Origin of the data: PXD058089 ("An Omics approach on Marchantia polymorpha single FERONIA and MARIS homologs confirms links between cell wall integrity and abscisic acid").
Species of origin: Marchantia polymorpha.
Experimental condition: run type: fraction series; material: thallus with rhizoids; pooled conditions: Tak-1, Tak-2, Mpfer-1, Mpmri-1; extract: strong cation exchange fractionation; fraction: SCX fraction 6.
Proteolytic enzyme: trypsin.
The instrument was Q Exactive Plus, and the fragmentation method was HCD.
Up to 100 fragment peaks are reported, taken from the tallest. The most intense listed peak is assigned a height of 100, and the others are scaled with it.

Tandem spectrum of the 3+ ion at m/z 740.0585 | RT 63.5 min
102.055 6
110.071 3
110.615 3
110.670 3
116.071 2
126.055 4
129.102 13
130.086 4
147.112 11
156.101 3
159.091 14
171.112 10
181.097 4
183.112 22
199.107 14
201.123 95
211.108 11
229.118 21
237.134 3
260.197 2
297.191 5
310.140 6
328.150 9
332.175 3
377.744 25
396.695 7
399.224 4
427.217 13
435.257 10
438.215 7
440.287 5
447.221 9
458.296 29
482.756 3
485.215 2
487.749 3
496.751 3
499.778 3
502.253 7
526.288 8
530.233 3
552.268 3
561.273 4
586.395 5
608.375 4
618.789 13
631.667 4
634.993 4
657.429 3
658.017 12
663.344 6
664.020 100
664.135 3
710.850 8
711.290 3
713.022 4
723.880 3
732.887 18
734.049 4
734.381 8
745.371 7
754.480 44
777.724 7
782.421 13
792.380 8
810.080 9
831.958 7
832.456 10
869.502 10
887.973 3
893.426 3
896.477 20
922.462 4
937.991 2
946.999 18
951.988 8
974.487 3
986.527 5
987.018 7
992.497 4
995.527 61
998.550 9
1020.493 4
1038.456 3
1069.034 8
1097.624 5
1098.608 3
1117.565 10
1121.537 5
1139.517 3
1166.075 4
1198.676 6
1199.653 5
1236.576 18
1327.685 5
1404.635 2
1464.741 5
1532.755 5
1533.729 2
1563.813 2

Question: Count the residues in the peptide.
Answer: Residues: 20.

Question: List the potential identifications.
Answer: EVPTEVVHETVEDPAKPTLK, firm, 99%

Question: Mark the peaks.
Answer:
| m/z | ion |
|---|---|
| 664.020 | y18^3 |
| 201.123 | a2 |
| 995.527 | y18^2 |
| 754.480 | y7 |
| 458.296 | y4 |
| 377.744 | y7^2 |
| 229.118 | b2 |
| 896.477 | y16^2 |
| 946.999 | y17^2 |
| 732.887 | y13^2 |
| 199.107 | internal PT |
| 782.421 | y14^2 |
| 427.217 | b4 |
| 129.102 | y1-H2O |
| 211.108 | b2-H2O |
| 147.112 | y1 |
| 435.257 | y8^2 |
| 869.502 | y8 |
| 832.456 | y15^2 13C |
| 171.112 | internal PT-CO |
| 998.550 | y9 |
| 328.150 | internal PTE |
| 526.288 | internal PTEVV |
| 734.381 | parent-NH3^3 |
| 987.018 | y18-NH3^2 |
| 831.958 | y15^2 |
| 310.140 | internal PTE-H2O |
| 663.344 | internal PTEVVH |
| 102.055 | a1 |
| 1097.624 | y10 |
| 440.287 | y4-H2O |
| 986.527 | y18-H2O^2 |
| 586.395 | y5 |
| 1121.537 | b10 |
| 297.191 | internal PAK |
| 631.667 | y17^3 |
| 399.224 | a4 |
| 181.097 | internal PT-H2O |
| 608.375 | internal PAKPTL |
| 734.049 | parent-H2O^3 |
| 992.497 | a9 |
| 1020.493 | b9 |
| 561.273 | b10^2 |
| 130.086 | y1-NH3 |
| 657.429 | y6 |
| 723.880 | y13-H2O^2 |
| 499.778 | y9^2 |
| 237.134 | internal VH |
| 110.071 | H immonium |
| 552.268 | b10-H2O^2 |
| 260.197 | y2 |
| 937.991 | y17-H2O^2 |